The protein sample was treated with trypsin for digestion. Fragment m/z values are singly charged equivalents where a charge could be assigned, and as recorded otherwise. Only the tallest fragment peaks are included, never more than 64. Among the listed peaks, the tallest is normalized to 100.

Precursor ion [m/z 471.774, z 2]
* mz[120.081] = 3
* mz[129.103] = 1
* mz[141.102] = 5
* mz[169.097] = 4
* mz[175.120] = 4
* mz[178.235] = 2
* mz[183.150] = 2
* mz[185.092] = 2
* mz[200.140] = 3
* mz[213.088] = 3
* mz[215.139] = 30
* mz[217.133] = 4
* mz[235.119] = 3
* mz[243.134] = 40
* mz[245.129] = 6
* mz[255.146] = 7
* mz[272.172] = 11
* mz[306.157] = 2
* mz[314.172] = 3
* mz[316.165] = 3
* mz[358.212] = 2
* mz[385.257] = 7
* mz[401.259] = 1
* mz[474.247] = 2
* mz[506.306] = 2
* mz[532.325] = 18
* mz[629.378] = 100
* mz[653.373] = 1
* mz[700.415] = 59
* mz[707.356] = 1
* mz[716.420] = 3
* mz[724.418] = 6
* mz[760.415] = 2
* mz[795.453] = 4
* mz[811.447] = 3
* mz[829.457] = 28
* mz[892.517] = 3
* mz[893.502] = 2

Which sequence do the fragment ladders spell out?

The neutral mass of the precursor (m/z 471.774, 2+) is 941.533 Da.

We read the y series from the C-terminus, starting from water plus a proton (19.018):
y1 175.120: +156.102 = R
y2 272.172: +97.052 = P
y3 385.257: +113.085 = L/I
y4 532.325: +147.068 = F
y5 629.378: +97.053 = P
y6 700.415: +71.037 = A
y7 829.457: +129.042 = E
From the final y ion to the whole peptide (MH+): 113.08 = L/I

b series, N-terminal residue first, counted from a proton (1.007):
b2 243.134: +242.127 = possibly E + L/I, or K + N (order not shown)
b3 314.172: +71.038 = A

The sequence assigned to this spectrum is IEAPFIPR, and its computed mass is 941.533 Da. Telling L from I takes more than these masses.

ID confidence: 0.99
Peaks accounted for:
y(1)	175.120
y(2)	272.172
y(3)	385.257
y(4)	532.325
y(5)	629.378
y(6)	700.415
y(7)	829.457
b(2)	243.134
b(3)	314.172
y(2)-NH3	255.146
y(7)-H2O	811.447
b(6)-H2O	653.373
a(2)	215.139
AP-CO internal	141.102
AP internal	169.097
PF-CO internal	217.133
PF internal	245.129
APF internal	316.165
PFI internal	358.212
imm(F)	120.081